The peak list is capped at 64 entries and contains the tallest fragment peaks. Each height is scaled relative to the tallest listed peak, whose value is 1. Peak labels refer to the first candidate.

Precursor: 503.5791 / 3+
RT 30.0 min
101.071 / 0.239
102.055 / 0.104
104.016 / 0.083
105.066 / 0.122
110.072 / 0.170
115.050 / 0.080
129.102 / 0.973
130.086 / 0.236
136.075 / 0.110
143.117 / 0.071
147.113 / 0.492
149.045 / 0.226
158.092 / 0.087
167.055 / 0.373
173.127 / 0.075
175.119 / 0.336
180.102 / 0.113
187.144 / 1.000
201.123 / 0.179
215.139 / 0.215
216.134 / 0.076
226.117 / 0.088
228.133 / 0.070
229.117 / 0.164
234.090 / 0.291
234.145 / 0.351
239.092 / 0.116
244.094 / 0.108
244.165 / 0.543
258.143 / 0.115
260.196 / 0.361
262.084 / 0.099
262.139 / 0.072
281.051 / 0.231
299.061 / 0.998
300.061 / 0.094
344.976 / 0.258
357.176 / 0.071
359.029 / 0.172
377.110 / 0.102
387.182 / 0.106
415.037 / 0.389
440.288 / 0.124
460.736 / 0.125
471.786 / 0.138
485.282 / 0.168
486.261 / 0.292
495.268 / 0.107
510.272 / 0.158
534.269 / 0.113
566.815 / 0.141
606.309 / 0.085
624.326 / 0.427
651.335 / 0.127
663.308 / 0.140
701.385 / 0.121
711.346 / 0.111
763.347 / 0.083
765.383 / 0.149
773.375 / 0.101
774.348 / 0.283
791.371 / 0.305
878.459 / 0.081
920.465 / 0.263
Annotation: y1 (147.113); y2 (234.145); y5 (606.309); y8 (920.465); y8++ (460.736); y9++ (510.272); y10++ (566.815); y11++ (624.326); y12++ (711.346); b2 (262.084); b3 (377.110); y1-H2O (129.102); y1-NH3 (130.086); y2-H2O (216.134); a2 (234.090); E immonium (102.055)
First choice: SC(pam)DLVGEKDKESK
Match probability: 0.90
PTMs: propionamide on C2
Elemental formula: C61H105N17O25S
Calculated monoisotopic mass: 1507.7188 Da
Precursor mass error: -2.2 ppm
Organism: Mus musculus
Precursor neutral mass: 1507.715 Da
Stretches of unproven order: G6-K8, D9-E11

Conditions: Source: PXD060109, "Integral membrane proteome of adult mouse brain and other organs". The sample was prepared from Mus musculus. Digestion protease: trypsin.